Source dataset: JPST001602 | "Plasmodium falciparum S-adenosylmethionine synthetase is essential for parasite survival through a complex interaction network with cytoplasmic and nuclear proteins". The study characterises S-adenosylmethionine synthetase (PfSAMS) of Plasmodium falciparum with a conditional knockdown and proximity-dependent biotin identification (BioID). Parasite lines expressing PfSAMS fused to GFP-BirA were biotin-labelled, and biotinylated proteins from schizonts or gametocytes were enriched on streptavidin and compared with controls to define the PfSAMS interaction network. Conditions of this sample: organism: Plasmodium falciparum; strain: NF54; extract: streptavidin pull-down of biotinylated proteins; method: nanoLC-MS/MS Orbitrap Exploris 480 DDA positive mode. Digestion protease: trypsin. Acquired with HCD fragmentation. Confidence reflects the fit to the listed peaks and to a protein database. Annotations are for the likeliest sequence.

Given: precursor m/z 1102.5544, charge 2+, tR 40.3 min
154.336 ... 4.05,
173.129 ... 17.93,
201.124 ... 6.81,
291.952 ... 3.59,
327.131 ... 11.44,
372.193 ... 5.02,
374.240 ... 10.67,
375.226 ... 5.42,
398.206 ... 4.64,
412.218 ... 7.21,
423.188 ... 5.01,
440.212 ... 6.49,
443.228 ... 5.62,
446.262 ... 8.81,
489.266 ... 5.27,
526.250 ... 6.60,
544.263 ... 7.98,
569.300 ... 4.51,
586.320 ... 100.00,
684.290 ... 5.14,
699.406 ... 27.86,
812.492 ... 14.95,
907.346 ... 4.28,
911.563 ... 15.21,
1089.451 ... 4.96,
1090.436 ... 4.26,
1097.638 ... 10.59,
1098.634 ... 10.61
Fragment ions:
374.240 y3
489.266 y4
586.320 y5
699.406 y6
812.492 y7
911.563 y8
1097.638 y9
201.124 b2
372.193 b4
443.228 b5
569.300 y5-NH3
684.290 b7-NH3
1089.451 b10-H2O
1090.436 b10-NH3
173.129 a2
327.131 internal-PDN
1098.634 y9 isotope
Ranked matches:
1. SIGNAEEENYWVLLPDNLK	near certain
Modified residues: none
Error: +6.6 ppm
Share of listed intensity explained: 80%
Bonds covered: 10 of 18